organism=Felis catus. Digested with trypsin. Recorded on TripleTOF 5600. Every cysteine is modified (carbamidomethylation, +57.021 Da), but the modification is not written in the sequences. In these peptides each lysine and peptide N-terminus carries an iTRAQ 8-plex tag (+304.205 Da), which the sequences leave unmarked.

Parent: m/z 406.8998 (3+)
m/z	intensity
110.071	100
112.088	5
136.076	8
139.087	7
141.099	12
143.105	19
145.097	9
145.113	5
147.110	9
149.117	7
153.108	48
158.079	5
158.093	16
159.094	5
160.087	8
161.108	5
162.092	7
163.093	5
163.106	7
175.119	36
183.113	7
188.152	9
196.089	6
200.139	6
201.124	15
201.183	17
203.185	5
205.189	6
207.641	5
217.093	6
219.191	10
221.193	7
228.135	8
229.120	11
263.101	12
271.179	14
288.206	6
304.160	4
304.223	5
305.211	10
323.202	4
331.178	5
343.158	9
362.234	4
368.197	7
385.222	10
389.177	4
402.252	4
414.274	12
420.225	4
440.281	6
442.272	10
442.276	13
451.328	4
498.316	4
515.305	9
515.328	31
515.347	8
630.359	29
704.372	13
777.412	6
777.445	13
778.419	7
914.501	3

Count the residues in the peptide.
Residues: 7.

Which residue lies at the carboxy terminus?
Arginine, i.e. R.

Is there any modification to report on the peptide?
No modifications to list.

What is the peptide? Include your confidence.
HFDLNLR (confidence 99%)

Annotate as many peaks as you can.
110.07 -> immonium H; 112.09 -> immonium R-NH3; 158.09 -> y1-NH3; 175.12 -> y1; 200.14 -> internal-LN-CO; 201.12 -> internal-DL-CO; 228.14 -> internal-LN; 229.12 -> internal-DL; 263.10 -> internal-FD; 271.18 -> y2-NH3; 288.21 -> y2; 305.21 -> whole tag; 385.22 -> y3-NH3; 402.25 -> y3; 414.27 -> a1; 442.27 -> b1; 515.33 -> y4; 630.36 -> y5; 704.37 -> b3; 777.41 -> y6